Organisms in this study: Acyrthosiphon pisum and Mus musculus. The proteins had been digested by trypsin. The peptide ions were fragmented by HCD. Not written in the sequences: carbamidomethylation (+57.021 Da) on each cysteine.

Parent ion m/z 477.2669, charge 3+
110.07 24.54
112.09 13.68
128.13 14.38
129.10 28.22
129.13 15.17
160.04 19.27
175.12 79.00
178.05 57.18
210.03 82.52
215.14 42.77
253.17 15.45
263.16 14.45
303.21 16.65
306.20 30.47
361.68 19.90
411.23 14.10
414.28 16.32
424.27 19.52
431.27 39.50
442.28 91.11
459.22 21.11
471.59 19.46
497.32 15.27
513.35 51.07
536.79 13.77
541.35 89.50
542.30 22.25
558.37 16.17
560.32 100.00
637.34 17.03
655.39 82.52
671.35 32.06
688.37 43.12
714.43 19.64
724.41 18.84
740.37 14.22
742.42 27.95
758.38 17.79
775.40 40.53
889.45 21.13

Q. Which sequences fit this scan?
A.
1) IRATVNSQEQKR, probability 0.99

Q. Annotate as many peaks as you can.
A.
112.09: R-NH3 immonium
175.12: y1
253.17: b2-NH3
303.21: y2
414.28: a4
424.27: b4-H2O
431.27: y3
442.28: b4
471.59: precursor-NH3 3+
513.35: a5
541.35: b5
542.30: y4-H2O
560.32: y4
655.39: b6
671.35: y5-NH3
688.37: y5
714.43: a7
724.41: b7-H2O
742.42: b7
758.38: y6-NH3
775.40: y6
889.45: y7

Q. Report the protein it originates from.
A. Dual specificity mitogen-activated protein kinase kinase 6 (Map2k6, P70236, Mus musculus), residues 84 to 95; the same sequence is also encoded elsewhere (other genes: 1).

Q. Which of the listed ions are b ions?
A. b4, b5, b6 and b7.

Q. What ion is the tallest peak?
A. m/z 560.32: y4, the last 4 residues (EQKR), charge 1+.

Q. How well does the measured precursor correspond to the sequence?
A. Against the calculated m/z of 477.2672, the error is -0.6 ppm.